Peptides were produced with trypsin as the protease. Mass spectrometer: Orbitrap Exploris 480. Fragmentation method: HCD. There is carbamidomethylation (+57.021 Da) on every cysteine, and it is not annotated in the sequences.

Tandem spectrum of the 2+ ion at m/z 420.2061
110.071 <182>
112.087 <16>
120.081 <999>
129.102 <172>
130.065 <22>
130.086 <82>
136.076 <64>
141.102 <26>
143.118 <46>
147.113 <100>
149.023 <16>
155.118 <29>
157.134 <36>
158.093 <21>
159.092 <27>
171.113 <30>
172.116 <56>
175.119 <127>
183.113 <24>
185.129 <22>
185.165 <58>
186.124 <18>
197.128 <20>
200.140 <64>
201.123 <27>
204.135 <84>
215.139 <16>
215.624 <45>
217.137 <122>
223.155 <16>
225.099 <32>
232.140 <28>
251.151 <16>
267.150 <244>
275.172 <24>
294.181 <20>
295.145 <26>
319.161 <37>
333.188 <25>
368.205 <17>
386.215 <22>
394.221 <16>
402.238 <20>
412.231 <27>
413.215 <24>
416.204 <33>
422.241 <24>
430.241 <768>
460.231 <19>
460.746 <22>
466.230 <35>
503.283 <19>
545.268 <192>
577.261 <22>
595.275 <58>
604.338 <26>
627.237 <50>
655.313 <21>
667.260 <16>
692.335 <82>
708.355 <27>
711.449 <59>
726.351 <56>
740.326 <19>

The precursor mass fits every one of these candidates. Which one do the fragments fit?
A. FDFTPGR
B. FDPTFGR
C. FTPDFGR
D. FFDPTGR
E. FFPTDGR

Choose D, FFDPTGR. Matched b and y ions: 5 for A, 3 for B, 3 for C, 8 for D and 5 for E.

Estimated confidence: 99%
Fragment assignments:
120.081 immonium F
430.241 y4
267.150 a2
545.268 y5
175.119 y1
692.335 y6
215.624 y4++
232.140 y2
412.231 y4-H2O
295.145 b2
333.188 y3
413.215 y4-NH3
158.093 y1-NH3
112.087 immonium R-NH3